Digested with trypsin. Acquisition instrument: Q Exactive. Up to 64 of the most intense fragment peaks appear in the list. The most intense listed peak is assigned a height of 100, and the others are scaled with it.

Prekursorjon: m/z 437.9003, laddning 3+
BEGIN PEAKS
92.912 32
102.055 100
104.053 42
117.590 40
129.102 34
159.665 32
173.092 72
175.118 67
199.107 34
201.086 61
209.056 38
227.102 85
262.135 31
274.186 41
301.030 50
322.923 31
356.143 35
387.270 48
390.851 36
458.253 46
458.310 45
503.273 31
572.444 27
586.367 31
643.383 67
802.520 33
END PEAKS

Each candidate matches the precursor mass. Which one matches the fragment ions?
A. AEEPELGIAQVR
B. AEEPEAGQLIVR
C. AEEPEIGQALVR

Candidate C. The matched b and y ions number 5 for A, 4 for B and 7 for C.

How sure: 99%
Ion assignments: 102.06 immonium E | 173.09 a2 | 643.38 y6 | 175.12 y1 | 201.09 b2 | 387.27 y3 | 458.31 y4 | 274.19 y2 | 356.14 internal EEP | 586.37 y5